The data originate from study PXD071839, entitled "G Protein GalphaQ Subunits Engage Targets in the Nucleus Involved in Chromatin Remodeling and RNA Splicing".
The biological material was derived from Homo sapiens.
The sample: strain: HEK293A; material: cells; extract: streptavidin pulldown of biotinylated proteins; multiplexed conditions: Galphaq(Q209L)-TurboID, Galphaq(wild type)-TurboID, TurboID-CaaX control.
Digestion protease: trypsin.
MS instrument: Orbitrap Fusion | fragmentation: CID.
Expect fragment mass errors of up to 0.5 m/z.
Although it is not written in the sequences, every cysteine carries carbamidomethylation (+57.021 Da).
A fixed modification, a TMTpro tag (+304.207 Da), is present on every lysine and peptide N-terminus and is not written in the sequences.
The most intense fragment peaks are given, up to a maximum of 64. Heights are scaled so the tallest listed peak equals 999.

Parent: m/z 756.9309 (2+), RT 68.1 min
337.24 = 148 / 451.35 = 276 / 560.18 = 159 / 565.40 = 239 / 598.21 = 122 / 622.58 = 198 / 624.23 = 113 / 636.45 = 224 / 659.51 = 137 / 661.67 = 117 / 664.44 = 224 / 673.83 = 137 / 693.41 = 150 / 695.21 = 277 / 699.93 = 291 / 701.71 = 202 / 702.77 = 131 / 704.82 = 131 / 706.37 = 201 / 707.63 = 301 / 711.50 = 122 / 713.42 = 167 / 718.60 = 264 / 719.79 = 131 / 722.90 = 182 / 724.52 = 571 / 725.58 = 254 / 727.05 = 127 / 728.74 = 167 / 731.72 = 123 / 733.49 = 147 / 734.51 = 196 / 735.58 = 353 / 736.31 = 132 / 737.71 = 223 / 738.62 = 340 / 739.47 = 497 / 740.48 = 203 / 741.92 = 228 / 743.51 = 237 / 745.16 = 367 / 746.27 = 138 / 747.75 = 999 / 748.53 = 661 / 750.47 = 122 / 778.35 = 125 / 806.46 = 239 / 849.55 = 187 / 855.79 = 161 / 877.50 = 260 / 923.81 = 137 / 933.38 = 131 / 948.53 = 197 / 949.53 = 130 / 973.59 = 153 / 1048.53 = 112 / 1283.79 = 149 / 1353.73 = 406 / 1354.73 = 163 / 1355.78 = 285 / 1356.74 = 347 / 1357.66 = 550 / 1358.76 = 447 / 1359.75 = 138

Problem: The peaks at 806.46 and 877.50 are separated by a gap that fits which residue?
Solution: The step is 71.04; alanine (A) has residue mass 71.04 and matches it.

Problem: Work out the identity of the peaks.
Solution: 451.35 y1; 565.40 y2; 636.45 y3; 707.63 y4; 849.55 y6; 664.44 b3; 735.58 b4; 806.46 b5; 877.50 b6; 948.53 b7; 747.75 precursor-H2O(2+); 949.53 b7 isotope

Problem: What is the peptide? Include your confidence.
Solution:
* TEEAAAANK, 0.99

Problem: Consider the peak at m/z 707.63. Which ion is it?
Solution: m/z 707.63 is labelled y4, which refers to the last 4 residues (AANK), charge 1+.

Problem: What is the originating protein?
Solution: Chromosome-associated kinesin KIF4A (KIF4A, O95239), residues 704 to 712; number of other genes with the same peptide: 1.

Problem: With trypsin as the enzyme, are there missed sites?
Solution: Count: 0.

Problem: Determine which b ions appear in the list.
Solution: b3, b4, b5, b6 and b7.